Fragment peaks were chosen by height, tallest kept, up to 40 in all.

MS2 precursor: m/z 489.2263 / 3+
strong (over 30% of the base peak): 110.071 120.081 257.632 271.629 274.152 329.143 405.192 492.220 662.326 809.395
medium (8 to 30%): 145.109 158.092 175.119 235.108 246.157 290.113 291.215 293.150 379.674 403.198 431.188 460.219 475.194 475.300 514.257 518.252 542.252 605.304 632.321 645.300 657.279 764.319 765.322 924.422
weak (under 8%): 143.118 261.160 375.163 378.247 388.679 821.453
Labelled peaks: 175.12: y1 +R, 492.22: y4 +D(-h2o)GY, 605.30: y5 +L, 662.33: y6 +G, 809.40: y7 +F, 924.42: y8 +D, 274.15: b1 +(itraq4)-E, 405.19: b2 +M, 542.25: b3 +H, 271.63: b3^2, 657.28: b4 +D, 329.14: b4^2, 431.19: b6^2 +FG, 158.09: y1-NH3, 475.19: y4-NH3, 645.30: y6-NH3, 246.16: a1, 514.26: a3, 110.07: imm. H, 120.08: imm. F, 145.11: whole tag
Leading candidate: (itraq4)-EMHDFGLD(-h2o)GYR, probability 85%
Mods: an iTRAQ 4-plex tag on the N-terminus and dehydration on D8 | Elemental formula: C62[13C]3H92N17[15N]O19S | Error: -0.5 ppm | Matched intensity: 67% | Bonds covered: 8 of 10 | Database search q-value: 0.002 | Organism: Mus musculus | Observed mass: 1464.657 Da

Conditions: Species sampled: Mus musculus. Sample details: material: sperm; itraq mix: Cmtm4 knockout and wild type. Peptides were generated by digestion with trypsin. The instrument in this experiment was Q Exactive.